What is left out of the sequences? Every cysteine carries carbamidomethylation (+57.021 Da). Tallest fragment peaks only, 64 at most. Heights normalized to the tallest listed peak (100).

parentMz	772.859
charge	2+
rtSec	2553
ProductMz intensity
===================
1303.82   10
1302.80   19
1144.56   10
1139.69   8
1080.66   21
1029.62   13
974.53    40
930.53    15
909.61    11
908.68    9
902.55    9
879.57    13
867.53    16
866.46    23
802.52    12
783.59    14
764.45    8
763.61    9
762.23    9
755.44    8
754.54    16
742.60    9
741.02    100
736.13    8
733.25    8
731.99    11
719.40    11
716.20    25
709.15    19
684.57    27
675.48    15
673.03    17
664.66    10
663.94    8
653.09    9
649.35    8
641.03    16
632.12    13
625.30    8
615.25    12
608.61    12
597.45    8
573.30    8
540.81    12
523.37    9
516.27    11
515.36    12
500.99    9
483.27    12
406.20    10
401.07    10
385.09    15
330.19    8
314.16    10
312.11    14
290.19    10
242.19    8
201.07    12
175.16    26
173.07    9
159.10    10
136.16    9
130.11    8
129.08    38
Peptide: LSEADVM(ox)AFM(ox)KDR
Certainty: firm, 99%
Molecular formula: C64H105N17O23S2
Theoretical neutral mass: 1543.7011 Da
Matched intensity: 23%
Bond coverage: 8 of 12
Protein: Calmodulin (CAM1, A0A125YXA6)
Observed mass: 1543.703 Da
Order taken from the database: L1-S2, A8-K11
Marked peaks: {"173.07": "a2", "175.16": "y1", "201.07": "b2", "290.19": "y2", "312.11": "b3-H2O", "330.19": "b3", "401.07": "b4", "515.36": "y8²⁺", "597.45": "b6-H2O", "608.61": "y10²⁺", "615.25": "b6", "673.03": "y11²⁺", "762.23": "b7", "783.59": "y6", "930.53": "y7", "1029.62": "y8", "1144.56": "y9"}

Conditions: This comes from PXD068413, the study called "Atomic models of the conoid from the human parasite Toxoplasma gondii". Sample organism: Toxoplasma gondii. The sample was digested using trypsin. Instrument = Orbitrap Eclipse. Expect fragment mass errors of up to 0.5 m/z.